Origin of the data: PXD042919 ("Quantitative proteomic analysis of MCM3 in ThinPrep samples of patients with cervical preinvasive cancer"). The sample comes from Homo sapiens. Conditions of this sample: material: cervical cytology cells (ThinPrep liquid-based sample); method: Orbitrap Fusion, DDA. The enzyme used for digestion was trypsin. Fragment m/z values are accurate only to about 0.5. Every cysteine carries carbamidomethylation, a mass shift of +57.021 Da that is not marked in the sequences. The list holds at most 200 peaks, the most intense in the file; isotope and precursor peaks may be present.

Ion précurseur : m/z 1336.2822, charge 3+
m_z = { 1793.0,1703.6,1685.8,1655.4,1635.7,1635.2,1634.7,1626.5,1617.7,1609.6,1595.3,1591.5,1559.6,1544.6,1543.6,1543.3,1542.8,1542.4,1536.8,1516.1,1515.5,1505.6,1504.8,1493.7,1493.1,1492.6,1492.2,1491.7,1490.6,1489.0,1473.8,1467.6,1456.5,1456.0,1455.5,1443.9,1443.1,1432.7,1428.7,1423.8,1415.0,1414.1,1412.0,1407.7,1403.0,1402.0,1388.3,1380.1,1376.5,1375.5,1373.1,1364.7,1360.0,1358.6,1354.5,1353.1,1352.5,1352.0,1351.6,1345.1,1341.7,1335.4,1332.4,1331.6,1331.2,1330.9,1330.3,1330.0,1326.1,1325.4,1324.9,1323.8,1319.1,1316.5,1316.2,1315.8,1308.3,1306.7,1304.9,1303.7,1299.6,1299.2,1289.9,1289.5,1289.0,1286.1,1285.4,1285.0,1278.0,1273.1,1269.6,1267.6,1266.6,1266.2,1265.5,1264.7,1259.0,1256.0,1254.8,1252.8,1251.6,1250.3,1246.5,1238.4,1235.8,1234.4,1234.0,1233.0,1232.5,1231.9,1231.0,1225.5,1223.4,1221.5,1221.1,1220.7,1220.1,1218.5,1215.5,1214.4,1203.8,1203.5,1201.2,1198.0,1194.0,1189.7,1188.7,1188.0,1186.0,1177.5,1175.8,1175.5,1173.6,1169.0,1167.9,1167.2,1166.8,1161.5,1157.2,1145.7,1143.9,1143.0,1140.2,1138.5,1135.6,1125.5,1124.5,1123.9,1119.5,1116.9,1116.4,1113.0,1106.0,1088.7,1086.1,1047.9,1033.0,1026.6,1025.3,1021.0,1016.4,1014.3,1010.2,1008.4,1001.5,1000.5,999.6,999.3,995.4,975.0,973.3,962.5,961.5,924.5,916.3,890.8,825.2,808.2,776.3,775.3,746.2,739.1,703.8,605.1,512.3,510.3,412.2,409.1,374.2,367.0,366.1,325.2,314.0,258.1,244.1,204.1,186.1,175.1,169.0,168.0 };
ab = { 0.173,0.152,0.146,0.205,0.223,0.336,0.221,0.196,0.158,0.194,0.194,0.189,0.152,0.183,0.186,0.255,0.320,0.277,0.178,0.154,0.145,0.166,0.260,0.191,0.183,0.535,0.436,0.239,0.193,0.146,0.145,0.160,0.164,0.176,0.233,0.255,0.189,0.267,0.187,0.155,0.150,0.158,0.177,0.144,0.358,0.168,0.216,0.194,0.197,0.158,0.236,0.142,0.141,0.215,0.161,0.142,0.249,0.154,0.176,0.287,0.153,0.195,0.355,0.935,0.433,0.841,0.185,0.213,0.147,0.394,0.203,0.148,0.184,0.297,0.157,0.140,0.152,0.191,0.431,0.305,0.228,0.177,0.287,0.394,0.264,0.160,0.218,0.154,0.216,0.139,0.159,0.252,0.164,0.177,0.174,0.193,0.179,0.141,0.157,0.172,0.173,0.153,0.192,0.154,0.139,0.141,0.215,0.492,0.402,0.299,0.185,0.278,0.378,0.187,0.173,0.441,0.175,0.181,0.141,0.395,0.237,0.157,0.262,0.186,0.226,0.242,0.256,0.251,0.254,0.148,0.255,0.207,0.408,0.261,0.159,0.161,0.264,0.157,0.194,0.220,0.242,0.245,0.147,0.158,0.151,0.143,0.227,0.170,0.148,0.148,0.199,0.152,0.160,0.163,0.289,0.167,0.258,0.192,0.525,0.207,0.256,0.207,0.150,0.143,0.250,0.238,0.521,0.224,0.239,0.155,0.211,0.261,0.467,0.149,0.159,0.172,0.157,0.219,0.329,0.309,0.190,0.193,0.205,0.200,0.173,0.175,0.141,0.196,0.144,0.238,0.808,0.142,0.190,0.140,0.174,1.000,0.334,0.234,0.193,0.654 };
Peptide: YWCNDGKTPGAVNACHLSCSALLQDNIADAVACAKR
P(correct): 0.90
PTMs: only the fixed ones; Calculated mass: 4005.8342 Da; Precursor error: -2.4 ppm; Share of listed intensity explained: 15%; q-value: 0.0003; Protein match: Lysozyme C (LYZ, P61626); Position in protein: 81-116; Neutral mass: 4005.825 Da; Residues the ladder does not order: Y1-C3, N4-D5, G6-K7, P9-C15, L17-S20, L22-Q24, N26-I27, A28-D29, A30-C33, A34-K35
Interpreted peaks:
mz,ion
175.1,y(1)
374.2,y(3)
510.3,b(3)
739.1,b(5)
775.3,y(7)
924.5,b(7)
961.5,y(9)
962.5,y(9) 13C
1016.4,b(18)++ or b(27)+++
1025.3,b(8)
1088.7,y(20)++
1140.2,b(20)++
1157.2,y(21)++
1161.5,b(10)-H2O
1175.5,b(21)++
1188.7,y(11)
1189.7,y(11) 13C
1232.5,b(22)++ or b(11)-H2O
1303.7,y(12)
1331.6,b(12)-H2O
1492.2,y(28)++
1542.4,y(29)++
1635.2,y(31)++